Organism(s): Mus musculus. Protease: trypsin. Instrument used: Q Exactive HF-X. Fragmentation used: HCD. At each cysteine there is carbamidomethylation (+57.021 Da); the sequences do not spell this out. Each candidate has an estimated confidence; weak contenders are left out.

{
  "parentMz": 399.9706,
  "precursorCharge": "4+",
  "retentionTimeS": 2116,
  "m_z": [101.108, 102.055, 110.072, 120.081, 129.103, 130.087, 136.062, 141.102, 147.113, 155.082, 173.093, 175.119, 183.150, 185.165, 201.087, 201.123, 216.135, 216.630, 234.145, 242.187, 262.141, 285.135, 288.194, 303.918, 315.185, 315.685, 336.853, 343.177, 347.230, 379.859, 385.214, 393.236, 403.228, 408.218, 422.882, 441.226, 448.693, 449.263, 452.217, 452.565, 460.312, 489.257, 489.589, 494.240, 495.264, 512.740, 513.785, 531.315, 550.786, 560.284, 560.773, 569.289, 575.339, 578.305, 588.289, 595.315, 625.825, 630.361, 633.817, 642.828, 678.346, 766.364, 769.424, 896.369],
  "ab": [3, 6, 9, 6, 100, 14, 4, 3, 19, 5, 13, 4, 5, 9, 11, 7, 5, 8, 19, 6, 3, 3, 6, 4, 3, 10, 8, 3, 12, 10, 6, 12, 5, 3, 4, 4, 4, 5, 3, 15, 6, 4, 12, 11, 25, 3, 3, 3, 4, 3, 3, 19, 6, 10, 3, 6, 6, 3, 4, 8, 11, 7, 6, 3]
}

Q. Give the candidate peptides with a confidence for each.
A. LKAEEEKGHDLLSK
Confidence: high, 99%

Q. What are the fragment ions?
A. 101.11 (imm. K); 102.06 (imm. E); 110.07 (imm. H); 129.10 (y(1)-H2O); 130.09 (y(1)-NH3); 147.11 (y(1)); 173.09 (internal AE-CO); 201.09 (internal AE); 201.12 (internal LS); 216.14 (y(2)-H2O); 234.15 (y(2)); 242.19 (b(2)); 347.23 (y(3)); 379.86 (b(10)³⁺); 385.21 (y(7)²⁺); 449.26 (y(8)²⁺); 452.57 (y(12)³⁺); 460.31 (y(4)); 495.26 (y(13)³⁺); 513.79 (y(9)²⁺); 560.77 (b(10)-NH3²⁺); 569.29 (b(10)²⁺); 575.34 (y(5)); 578.31 (y(10)²⁺); 625.83 (b(11)²⁺); 633.82 (y(11)-H2O²⁺); 642.83 (y(11)²⁺); 678.35 (y(12)²⁺); 769.42 (y(7))